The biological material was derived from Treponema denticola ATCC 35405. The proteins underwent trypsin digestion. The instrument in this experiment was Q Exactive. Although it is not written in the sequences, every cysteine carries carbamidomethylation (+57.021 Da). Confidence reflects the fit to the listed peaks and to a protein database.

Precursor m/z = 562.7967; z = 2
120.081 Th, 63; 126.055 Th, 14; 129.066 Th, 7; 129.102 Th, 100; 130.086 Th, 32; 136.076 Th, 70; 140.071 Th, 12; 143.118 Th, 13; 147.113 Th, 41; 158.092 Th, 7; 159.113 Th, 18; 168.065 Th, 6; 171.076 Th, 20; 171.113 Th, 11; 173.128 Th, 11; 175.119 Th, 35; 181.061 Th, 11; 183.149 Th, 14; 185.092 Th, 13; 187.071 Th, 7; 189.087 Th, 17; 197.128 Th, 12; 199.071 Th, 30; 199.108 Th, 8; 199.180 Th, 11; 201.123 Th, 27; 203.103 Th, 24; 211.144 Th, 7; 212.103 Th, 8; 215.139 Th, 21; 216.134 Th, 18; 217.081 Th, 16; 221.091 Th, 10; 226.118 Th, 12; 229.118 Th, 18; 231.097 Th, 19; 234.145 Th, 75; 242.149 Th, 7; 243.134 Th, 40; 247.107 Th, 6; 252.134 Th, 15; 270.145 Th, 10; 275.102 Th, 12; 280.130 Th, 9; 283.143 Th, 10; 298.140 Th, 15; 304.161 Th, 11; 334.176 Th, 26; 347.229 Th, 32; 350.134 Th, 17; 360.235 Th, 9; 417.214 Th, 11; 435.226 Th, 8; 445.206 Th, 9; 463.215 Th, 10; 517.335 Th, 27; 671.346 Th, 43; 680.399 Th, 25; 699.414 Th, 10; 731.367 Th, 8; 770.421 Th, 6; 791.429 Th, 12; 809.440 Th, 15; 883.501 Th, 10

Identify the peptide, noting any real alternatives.
ESVEYGLISK
Conf.: 0.99

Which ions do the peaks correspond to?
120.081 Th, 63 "?"; 126.055 Th, 14 "?"; 129.066 Th, 7 "?"; 129.102 Th, 100 "y1-H2O"; 130.086 Th, 32 "y1-NH3"; 136.076 Th, 70 "Y immonium"; 140.071 Th, 12 "?"; 143.118 Th, 13 "?"; 147.113 Th, 41 "y1"; 158.092 Th, 7 "?"; 159.113 Th, 18 "?"; 168.065 Th, 6 "?"; 171.076 Th, 20 "?"; 171.113 Th, 11 "?"; 173.128 Th, 11 "?"; 175.119 Th, 35 "?"; 181.061 Th, 11 "?"; 183.149 Th, 14 "?"; 185.092 Th, 13 "?"; 187.071 Th, 7 "?"; 189.087 Th, 17 "a2"; 197.128 Th, 12 "?"; 199.071 Th, 30 "b2-H2O"; 199.108 Th, 8 "?"; 199.180 Th, 11 "?"; 201.123 Th, 27 "?"; 203.103 Th, 24 "?"; 211.144 Th, 7 "?"; 212.103 Th, 8 "?"; 215.139 Th, 21 "?"; 216.134 Th, 18 "y2-H2O"; 217.081 Th, 16 "b2"; 221.091 Th, 10 "?"; 226.118 Th, 12 "?"; 229.118 Th, 18 "?"; 231.097 Th, 19 "?"; 234.145 Th, 75 "y2"; 242.149 Th, 7 "?"; 243.134 Th, 40 "?"; 247.107 Th, 6 "?"; 252.134 Th, 15 "?"; 270.145 Th, 10 "?"; 275.102 Th, 12 "?"; 280.130 Th, 9 "?"; 283.143 Th, 10 "?"; 298.140 Th, 15 "b3-H2O"; 304.161 Th, 11 "?"; 334.176 Th, 26 "YGL internal"; 347.229 Th, 32 "y3"; 350.134 Th, 17 "EYG internal"; 360.235 Th, 9 "?"; 417.214 Th, 11 "?"; 435.226 Th, 8 "?"; 445.206 Th, 9 "?"; 463.215 Th, 10 "EYGL internal"; 517.335 Th, 27 "y5"; 671.346 Th, 43 "?"; 680.399 Th, 25 "y6"; 699.414 Th, 10 "?"; 731.367 Th, 8 "?"; 770.421 Th, 6 "?"; 791.429 Th, 12 "y7-H2O"; 809.440 Th, 15 "y7"; 883.501 Th, 10 "?"

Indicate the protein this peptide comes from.
ATP-dependent Clp protease proteolytic subunit 2 (clpP2, Q73JM9), residues 180 to 189.

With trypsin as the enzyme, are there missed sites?
None.

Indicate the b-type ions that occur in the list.
b2.

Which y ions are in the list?
y1, y2, y3, y5, y6 and y7.